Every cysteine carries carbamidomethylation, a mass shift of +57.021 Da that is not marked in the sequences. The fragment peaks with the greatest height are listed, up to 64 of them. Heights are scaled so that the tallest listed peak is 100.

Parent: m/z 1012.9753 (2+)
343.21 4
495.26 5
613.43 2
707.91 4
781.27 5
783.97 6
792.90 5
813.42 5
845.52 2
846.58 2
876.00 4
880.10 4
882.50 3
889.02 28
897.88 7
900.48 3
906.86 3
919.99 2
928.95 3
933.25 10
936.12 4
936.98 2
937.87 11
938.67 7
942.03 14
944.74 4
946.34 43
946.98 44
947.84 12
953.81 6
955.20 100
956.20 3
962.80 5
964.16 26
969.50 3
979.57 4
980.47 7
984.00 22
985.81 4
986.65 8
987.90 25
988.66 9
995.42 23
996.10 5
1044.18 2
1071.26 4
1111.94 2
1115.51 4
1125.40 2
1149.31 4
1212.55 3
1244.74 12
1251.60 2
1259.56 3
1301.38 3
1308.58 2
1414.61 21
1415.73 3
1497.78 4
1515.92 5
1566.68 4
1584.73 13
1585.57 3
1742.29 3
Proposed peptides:
- HQPLHSLSSQEGLTS[Phospho]PIN, probability 95%
Monoisotopic mass: 2023.9364 Da
Precursor mass error: -0.2 ppm
Backbone bonds with an ion: 11 of 17
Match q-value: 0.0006
Residues the ladder does not order: Q2-H5, S6-L7, G12-L13, P16-I17
Marked peaks: y3+ 343.21 | b5+ 613.43 | b7+ 813.42 | b8-H2O+ 882.50 | b8+ 900.48 | y17++ 944.74 | b17++ 946.98 | precursor-H3PO4++ 964.16 | b9-H2O+ 969.50 | b9+ 987.90 | b10+ 1115.51 | y11+ 1212.55 | b11+ 1244.74 | b13+ 1414.61 | b13+ isotope 1415.73 | b14-H2O+ 1497.78 | b14+ 1515.92 | b15-H3PO4+ 1584.73 | b15-H3PO4+ isotope 1585.57

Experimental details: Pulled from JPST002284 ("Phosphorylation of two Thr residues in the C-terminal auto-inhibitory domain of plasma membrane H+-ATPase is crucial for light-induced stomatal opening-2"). The sample under study is from Arabidopsis thaliana. Phosphoproteome analysis of Arabidopsis guard cell protoplasts from wild type and phot1-5 phot2-1 mutant, kept under red light with or without a blue light pulse. The aim is to find which H+-ATPase sites are phosphorylated in response to blue light in a phototropin-dependent way. Sample conditions: material: guard cell protoplasts; extract: phosphopeptide enrichment (HAMMOC titania). Cleavage enzyme: trypsin. Instrument used: LTQ Orbitrap. Fragment masses are of low resolution, good to about 0.5 m/z.